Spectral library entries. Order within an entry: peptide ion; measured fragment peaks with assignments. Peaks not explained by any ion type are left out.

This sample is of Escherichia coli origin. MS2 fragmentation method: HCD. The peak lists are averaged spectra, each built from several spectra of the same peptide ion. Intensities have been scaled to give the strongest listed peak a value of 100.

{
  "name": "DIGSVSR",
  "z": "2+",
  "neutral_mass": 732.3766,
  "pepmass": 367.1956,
  "mz": [158.093, 175.119, 201.124, 229.118, 245.125, 262.151, 344.194, 361.221, 448.252, 487.263, 488.251, 505.273],
  "intensity": [5, 17, 100, 4, 10, 3, 2, 3, 6, 7, 4, 79],
  "annotation": ["y1-NH3", "y1", "a2", "b2", "y2-NH3", "y2", "y3-NH3", "y3", "y4", "y5-H2O", "y5-NH3", "y5"]
}
Confidence: secure

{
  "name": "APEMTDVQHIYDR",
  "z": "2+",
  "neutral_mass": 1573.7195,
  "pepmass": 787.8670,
  "mz": [110.072, 136.076, 141.102, 169.097, 175.119, 199.108, 227.103, 298.140, 358.142, 453.209, 566.294, 639.301, 703.354, 752.350, 831.412, 930.481, 1045.510, 1146.559, 1277.594, 1406.639],
  "intensity": [31, 69, 41, 40, 100, 18, 42, 58, 18, 44, 29, 20, 53, 57, 54, 53, 51, 76, 48, 32],
  "annotation": ["imm. H", "imm. Y", "a2", "b2", "y1", "internal PE-CO", "internal PE", "b3", "internal PEM", "y3", "y4", "y10²⁺", "y5", "y12²⁺", "y6", "y7", "y8", "y9", "y10", "y11"]
}
Confidence: secure

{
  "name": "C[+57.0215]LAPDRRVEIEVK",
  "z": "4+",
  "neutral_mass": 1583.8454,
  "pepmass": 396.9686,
  "mz": [102.055, 129.102, 130.086, 133.043, 147.113, 246.127, 246.181, 343.545, 392.467, 392.717, 414.238, 437.918, 475.612, 514.814, 661.829, 670.342],
  "intensity": [11, 70, 48, 30, 52, 59, 47, 16, 25, 23, 50, 100, 59, 12, 15, 19],
  "annotation": ["imm. E", "y1-H2O", "y1-NH3", "a1", "y1", "a2", "y2", "y8³⁺", "precursor-H2O⁴⁺", "precursor-H2O⁴⁺ M+1", "y10³⁺", "y11³⁺", "y12³⁺", "y8²⁺", "b11-NH3²⁺", "b11²⁺"]
}
Confidence: secure

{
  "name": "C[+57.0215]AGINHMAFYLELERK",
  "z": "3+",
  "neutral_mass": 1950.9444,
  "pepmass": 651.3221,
  "mz": [104.053, 110.072, 120.081, 129.102, 130.087, 133.043, 136.076, 147.113, 204.081, 232.075, 289.096, 327.145, 545.343, 674.384, 787.469, 950.533, 1002.425, 1097.599, 1168.640],
  "intensity": [46, 58, 70, 53, 19, 35, 100, 31, 59, 21, 21, 16, 29, 52, 42, 23, 17, 22, 33],
  "annotation": ["imm. M", "imm. H", "imm. F", "y1-H2O", "y1-NH3", "a1", "imm. Y", "y1", "a2", "b2", "b3", "b6²⁺", "y4", "y5", "y6", "y7", "b9", "y8", "y9"]
}
Confidence: secure

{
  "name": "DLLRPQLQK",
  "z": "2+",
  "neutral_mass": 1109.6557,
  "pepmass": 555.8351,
  "mz": [101.071, 129.102, 130.087, 147.113, 201.124, 226.120, 229.118, 257.161, 258.145, 275.172, 362.212, 388.255, 418.754, 498.310, 547.325, 613.368, 723.422, 769.469, 808.504, 836.500, 865.529, 882.552, 936.563, 964.558],
  "intensity": [20, 81, 46, 64, 100, 13, 39, 20, 38, 14, 9, 8, 7, 48, 30, 21, 49, 12, 57, 62, 11, 18, 19, 46],
  "annotation": ["imm. Q", "y1-H2O", "y1-NH3", "y1", "a2", "internal PQ", "b2", "y2-H2O", "y2-NH3", "y2", "b6²⁺", "y3", "b7²⁺", "y4-H2O", "precursor-NH3²⁺", "y5", "b6", "y6", "a7", "b7", "y7-NH3", "y7", "a8", "b8"]
}
Confidence: secure

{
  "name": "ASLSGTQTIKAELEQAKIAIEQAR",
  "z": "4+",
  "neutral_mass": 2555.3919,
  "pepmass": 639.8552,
  "mz": [101.071, 131.082, 159.077, 175.119, 254.150, 464.786, 503.254, 616.342, 687.382, 714.399, 733.411, 762.421, 785.430, 800.114, 800.458, 829.122, 849.483, 928.555, 956.537, 999.583],
  "intensity": [6, 21, 26, 8, 21, 6, 8, 8, 31, 7, 38, 100, 13, 40, 67, 12, 18, 10, 13, 6],
  "annotation": ["imm. Q", "a2", "b2", "y1", "b3-H2O", "y8²⁺", "y4", "y5", "y6", "y19³⁺", "y20³⁺", "y21³⁺", "y14²⁺", "y22³⁺", "y7", "y23³⁺", "y15²⁺", "y8", "y17²⁺", "y9"]
}
Confidence: secure